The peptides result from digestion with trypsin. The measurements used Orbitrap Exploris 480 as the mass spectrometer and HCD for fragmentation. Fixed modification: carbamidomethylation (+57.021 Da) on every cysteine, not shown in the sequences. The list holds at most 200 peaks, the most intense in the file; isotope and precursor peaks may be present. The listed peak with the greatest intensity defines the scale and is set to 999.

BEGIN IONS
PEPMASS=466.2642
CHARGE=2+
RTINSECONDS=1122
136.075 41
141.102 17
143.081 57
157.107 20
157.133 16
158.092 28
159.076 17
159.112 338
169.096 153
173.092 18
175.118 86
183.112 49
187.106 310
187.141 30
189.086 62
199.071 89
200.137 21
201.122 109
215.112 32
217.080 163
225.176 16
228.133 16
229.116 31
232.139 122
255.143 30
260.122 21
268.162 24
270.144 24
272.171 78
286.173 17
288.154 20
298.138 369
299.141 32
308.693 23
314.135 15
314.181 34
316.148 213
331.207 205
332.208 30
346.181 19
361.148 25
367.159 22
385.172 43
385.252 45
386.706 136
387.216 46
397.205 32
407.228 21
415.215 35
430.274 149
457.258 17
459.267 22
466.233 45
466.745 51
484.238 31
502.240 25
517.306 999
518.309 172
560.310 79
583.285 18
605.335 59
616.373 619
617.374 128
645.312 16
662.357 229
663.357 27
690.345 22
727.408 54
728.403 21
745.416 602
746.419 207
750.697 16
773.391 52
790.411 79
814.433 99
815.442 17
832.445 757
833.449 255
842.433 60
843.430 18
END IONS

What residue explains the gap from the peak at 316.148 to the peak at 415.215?
Between the peaks lies a gap of 99.067, matching valine (V), for which the residue mass is 99.068.

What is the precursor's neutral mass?
(m/z − 1.00728) × 2 = 930.514 Da.

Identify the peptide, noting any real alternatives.
VSEVSVVGR
Confidence: 0.99

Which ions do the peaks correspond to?
157.107 y1-H2O
158.092 y1-NH3
159.112 a2
169.096 b2-H2O
175.118 y1
187.106 b2
189.086 internal-SE-CO
199.071 internal-SE-H2O
201.122 internal-EV-CO
215.112 y2-NH3
217.080 internal-SE
229.116 internal-EV
232.139 y2
268.162 internal-VSV-H2O
286.173 internal-VSV
288.154 a3
298.138 b3-H2O
299.141 b3-H2O M+1
308.693 y6²⁺
314.181 y3-NH3
316.148 b3
331.207 y3
332.208 y3 M+1
397.205 b4-H2O
415.215 b4
430.274 y4
457.258 prec-H2O²⁺
484.238 b5-H2O
517.306 y5
518.309 y5 M+1
616.373 y6
617.374 y6 M+1
727.408 y7-H2O
745.416 y7
746.419 y7 M+1
814.433 y8-H2O
815.442 y8-H2O M+1
832.445 y8
833.449 y8 M+1

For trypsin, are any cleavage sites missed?
Missed cleavages: none.

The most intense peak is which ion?
What appears at m/z 517.306 is y5, namely the last 5 residues (SVVGR), charge 1+.

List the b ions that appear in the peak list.
b2, b3 and b4.

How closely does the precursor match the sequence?
By calculation the m/z is 466.2640, which means an error of +0.4 ppm.